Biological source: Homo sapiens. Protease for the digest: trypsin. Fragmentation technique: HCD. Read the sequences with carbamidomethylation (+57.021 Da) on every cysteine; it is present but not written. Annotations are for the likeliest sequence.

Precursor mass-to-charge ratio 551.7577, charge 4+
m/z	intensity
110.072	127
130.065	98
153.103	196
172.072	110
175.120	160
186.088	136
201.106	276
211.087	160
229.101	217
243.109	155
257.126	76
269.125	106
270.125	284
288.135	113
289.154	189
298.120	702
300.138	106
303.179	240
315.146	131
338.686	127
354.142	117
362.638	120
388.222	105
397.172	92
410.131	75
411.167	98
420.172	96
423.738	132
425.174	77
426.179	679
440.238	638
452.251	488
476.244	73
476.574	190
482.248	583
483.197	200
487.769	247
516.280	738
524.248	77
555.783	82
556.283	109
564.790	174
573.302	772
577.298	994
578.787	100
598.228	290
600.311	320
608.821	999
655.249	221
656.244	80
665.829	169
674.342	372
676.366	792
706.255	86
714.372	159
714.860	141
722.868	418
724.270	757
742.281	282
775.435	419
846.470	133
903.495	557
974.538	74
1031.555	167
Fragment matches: imm H 110.072 | internal-NG 172.072 | y1 175.120 | internal-QG 186.088 | internal-PM-CO 201.106 | internal-PM 229.101 | internal-ANG 243.109 | internal-GAGA 257.126 | a2 288.135 | y4^2 289.154 | b2-H2O 298.120 | internal-PMA 300.138 | y2 303.179 | internal-WQ 315.146 | y5^2 338.686 | y6^2 388.222 | y7^2 423.738 | b3-H2O 426.179 | y3 440.238 | y8^2 452.251 | y14^3 482.248 | b4-H2O 483.197 | y9^2 487.769 | y10^2 516.280 | y11-NH3^2 564.790 | y11^2 573.302 | y4 577.298 | b5-H2O 598.228 | y12-NH3^2 600.311 | y12^2 608.821 | b6-H2O 655.249 | y13-NH3^2 665.829 | y13^2 674.342 | y5 676.366 | y14^2 722.868 | b7-H2O 742.281 | y6 775.435 | y7 846.470 | y8 903.495 | y9 974.538 | y10 1031.555
Matches:
1. (+42.01)-SWQGDGSPMANGAGAVVHHQR (0.99)
Precursor error: +1.8 ppm | Source protein: Epsin-3 (EPN3, Q9H201) | Position in protein: 258-278 | Protein's organism: Homo sapiens | Order taken from the database: S1-S7